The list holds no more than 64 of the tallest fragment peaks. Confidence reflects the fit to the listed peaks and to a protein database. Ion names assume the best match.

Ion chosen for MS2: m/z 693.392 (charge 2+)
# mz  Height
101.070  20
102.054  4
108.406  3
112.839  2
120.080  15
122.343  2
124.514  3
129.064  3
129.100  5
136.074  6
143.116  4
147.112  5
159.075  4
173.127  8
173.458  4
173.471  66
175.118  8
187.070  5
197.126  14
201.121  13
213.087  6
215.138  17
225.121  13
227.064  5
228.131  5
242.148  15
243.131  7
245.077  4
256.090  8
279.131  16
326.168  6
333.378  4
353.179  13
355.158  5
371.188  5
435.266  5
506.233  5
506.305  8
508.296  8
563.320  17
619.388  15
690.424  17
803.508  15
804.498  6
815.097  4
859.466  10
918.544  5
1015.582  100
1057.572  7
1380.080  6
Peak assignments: y1 175.118 | y3 435.266 | y4 506.305 | y5 619.388 | y6 690.424 | y7 803.508 | y9 1015.582 | y9^2 508.296 | b2 243.131 | b3 371.188 | y10-H2O^2 563.320 | b2-H2O 225.121 | b3-H2O 353.179 | a1 102.054 | a2 215.138 | int(PD) 213.087 | int(LQ) 242.148 | int(PDL) 326.168 | immonium Q 101.070 | immonium F 120.080
Best hit: ELQPDLALAFLR
Confidence in the match: confident, 99%
Competing matches: -
Intensity explained: 57%
Bonds covered: 8 of 11
Neutral mass: 1384.769 Da

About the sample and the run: This one is from Labeo rohita. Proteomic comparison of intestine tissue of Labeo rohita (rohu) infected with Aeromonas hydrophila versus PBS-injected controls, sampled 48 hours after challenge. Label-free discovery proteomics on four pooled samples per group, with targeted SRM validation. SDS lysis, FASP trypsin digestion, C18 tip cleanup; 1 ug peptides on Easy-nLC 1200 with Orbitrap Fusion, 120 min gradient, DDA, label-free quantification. Recorded for this sample: material: intestine tissue; treatment: vehicle (PBS injection); time: 48 hours post infection. Protein cleavage by trypsin. Fragmentation was carried out by HCD, with Orbitrap Fusion as the instrument.